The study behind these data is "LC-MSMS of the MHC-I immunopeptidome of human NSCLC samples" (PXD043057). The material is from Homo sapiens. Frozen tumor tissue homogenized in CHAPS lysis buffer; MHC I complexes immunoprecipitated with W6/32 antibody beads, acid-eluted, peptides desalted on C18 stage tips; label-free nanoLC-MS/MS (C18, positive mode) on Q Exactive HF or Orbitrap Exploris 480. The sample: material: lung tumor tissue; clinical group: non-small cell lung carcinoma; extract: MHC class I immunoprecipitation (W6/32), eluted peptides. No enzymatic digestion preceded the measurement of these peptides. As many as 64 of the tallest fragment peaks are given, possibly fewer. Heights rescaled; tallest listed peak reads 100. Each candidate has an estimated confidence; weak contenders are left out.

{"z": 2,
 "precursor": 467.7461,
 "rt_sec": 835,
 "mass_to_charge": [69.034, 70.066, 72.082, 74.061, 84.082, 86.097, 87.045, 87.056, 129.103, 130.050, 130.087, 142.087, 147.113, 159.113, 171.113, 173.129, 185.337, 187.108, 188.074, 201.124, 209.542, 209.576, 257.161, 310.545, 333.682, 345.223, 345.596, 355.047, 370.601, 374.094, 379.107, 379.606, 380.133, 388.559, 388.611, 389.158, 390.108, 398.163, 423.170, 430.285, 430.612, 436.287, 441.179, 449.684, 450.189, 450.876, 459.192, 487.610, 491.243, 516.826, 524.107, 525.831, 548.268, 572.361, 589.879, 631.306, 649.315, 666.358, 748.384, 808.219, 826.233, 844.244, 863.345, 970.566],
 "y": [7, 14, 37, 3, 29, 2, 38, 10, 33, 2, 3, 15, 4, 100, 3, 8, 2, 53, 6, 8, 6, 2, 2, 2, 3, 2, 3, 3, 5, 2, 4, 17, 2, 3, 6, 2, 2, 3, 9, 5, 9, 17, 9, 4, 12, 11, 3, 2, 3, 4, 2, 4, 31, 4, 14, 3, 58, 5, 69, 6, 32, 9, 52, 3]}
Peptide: SVVTGSEQK
Reliability: very high
Modified residues: none
Elemental formula: C38H67N11O16
Share of listed intensity explained: 54%
Backbone bonds with an ion: 5 of 8
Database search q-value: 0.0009
Source protein: Centrosomal protein of 131 kDa (CEP131, Q9UPN4)
Organism: Homo sapiens
Measured neutral mass: 933.478 Da
Residues whose order the peaks leave open: S1-V2, S6-Q8
Interpreted peaks: a2 = 159.11; y7 = 748.38; y6 = 649.32; b2 = 187.11; imm V = 72.08; y1-H2O = 129.10; y5 = 548.27; imm K-NH3 = 84.08; int(VT-CO) = 173.13; int(VT) = 201.12; y1 = 147.11; y1-NH3 = 130.09; y4 = 491.24; y6-H2O = 631.31; imm T = 74.06; y2-H2O = 257.16